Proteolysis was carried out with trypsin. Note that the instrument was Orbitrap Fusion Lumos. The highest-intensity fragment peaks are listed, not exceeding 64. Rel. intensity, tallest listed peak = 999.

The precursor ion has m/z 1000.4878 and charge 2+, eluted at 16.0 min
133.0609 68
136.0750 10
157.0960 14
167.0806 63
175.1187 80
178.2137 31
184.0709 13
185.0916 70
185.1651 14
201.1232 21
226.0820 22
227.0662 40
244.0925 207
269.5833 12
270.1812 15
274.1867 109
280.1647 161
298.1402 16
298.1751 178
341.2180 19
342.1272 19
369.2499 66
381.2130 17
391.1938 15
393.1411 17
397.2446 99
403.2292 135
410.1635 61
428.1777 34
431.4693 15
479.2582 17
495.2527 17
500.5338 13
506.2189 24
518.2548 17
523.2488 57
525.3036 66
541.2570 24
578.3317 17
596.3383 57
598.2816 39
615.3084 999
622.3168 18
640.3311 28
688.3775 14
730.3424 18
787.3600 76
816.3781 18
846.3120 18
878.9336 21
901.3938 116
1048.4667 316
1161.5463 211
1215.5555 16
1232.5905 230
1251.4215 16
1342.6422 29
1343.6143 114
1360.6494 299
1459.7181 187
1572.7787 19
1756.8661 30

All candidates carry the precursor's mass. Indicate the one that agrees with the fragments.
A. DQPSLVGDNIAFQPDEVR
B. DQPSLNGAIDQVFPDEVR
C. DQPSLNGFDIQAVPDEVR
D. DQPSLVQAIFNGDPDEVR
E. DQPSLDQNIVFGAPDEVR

D. How many b and y ions match? 14 for A, 12 for B, 13 for C, 20 for D and 13 for E.

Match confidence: 99%
Matched peaks: 615.3084 = y5; 1048.4667 = y9; 1360.6494 = y12; 1232.5905 = y11; 1161.5463 = y10; 244.0925 = b2; 1459.7181 = y13; 298.1751 = internal-PSL; 280.1647 = internal-PSL-H2O; 403.2292 = y3; 901.3938 = y8; 1343.6143 = y12-NH3; 274.1867 = y2; 397.2446 = internal-PSLV; 175.1187 = y1; 787.3600 = y7; 185.0916 = internal-PS; 525.3036 = internal-PSLVQ; 167.0806 = internal-PS-H2O; 410.1635 = b4-H2O; 596.3383 = internal-PSLVQA; 523.2488 = b5-H2O; 227.0662 = b2-NH3; 598.2816 = y5-NH3; 428.1777 = b4; 1756.8661 = y16; 1342.6422 = y12-H2O; 640.3311 = b6; 541.2570 = b5; 226.0820 = b2-H2O; 201.1232 = internal-SL; 878.9336 = y16++; 1572.7787 = y14; 342.1272 = internal-PDE; 341.2180 = internal-LVQ; 730.3424 = y6; 622.3168 = b6-H2O; 518.2548 = y4; 1215.5555 = y11-NH3; 157.0960 = internal-PS-CO